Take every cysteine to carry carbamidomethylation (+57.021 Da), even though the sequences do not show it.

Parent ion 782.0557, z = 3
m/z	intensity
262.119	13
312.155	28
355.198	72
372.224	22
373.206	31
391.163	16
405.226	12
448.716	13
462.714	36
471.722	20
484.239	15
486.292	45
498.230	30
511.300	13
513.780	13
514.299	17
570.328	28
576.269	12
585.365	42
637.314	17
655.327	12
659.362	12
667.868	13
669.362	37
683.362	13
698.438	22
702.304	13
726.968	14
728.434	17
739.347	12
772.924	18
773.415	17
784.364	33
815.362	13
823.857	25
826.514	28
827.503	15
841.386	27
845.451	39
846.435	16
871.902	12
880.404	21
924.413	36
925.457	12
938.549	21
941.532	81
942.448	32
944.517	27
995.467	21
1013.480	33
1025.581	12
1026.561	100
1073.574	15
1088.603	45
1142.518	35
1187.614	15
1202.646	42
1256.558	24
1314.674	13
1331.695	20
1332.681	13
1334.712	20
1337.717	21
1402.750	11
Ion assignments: 262.119 [internal NF], 355.198 [y3-H2O], 373.206 [y3], 391.163 [internal ENF], 405.226 [b4], 462.714 [b9-H2O++], 471.722 [b9++], 486.292 [y4], 498.230 [b10-H2O++], 576.269 [internal PVSYE], 585.365 [y5], 637.314 [b6-H2O], 655.327 [b6], 698.438 [y6], 702.304 [b13++], 784.364 [b7], 823.857 [b15++], 826.514 [y7], 841.386 [b8], 871.902 [b16-NH3++], 880.404 [b16++], 924.413 [b9-H2O], 941.532 [y8], 942.448 [b9], 995.467 [b10-H2O], 1013.480 [b10], 1088.603 [y9], 1142.518 [b11], 1202.646 [y10], 1256.558 [b12], 1314.674 [y11-NH3], 1331.695 [y11]
Putative peptide: AHPVSYEGTAENFDQLVLEPK
Estimated probability: 0.99
Modifications: none
Monoisotopic mass: 2343.1383 Da
Precursor mass error: +3.0 ppm
Cleavages seen: 14 of 20
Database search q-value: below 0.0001
Protein: Thioredoxin (MXAN_6931, Q1CX28)
Species: Myxococcus xanthus
Residues the ladder does not order: A1-V4, S5-Y6, E19-K21

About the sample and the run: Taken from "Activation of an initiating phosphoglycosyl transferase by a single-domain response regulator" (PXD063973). In terms of species, the sample is from Myxococcus xanthus DK 1622. Recorded for this sample: strain: DK1622 background; material: cells. The enzyme used for digestion was trypsin. Spectra were recorded on Orbitrap Exploris 480 using HCD fragmentation.